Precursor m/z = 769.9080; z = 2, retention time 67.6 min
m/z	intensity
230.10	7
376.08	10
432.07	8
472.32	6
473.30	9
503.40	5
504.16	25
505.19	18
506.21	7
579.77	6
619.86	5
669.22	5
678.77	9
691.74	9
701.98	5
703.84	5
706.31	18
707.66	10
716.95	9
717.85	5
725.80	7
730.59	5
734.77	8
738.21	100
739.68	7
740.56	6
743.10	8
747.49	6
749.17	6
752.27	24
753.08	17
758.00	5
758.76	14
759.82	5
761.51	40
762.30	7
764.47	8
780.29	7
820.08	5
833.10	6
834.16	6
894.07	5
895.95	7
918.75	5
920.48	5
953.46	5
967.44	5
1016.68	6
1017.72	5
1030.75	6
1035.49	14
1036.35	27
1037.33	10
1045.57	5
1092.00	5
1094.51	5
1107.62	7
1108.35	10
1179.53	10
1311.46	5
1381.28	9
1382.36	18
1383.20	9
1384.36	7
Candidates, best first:
- [+229.1629]-MASGMNVDAGK[+229.1629] 0.98
Backbone bonds with an ion: 3 of 10
Protein: Microtubule-associated protein 2 (Map2, P20357)
Residues: 1062-1072
Neutral mass: 1537.801 Da
Peptide ends: one end was not made by the enzyme
Ion assignments:
* 376.08 = y1
* 432.07 = b2
* 473.30 = y7-H2O(2+)
* 504.16 = y3

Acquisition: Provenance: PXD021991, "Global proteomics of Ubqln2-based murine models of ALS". Organisms in this study: Homo sapiens and Mus musculus. Sample conditions: material: hippocampus; tmt channels: Ubqln2 knockout and wild type littermates mixed; method: TMT10-plex SPS-MS3, Orbitrap Fusion; fraction: 8. The digestion used trypsin. Fragmented by CID. Fragment tolerance: 0.5 m/z.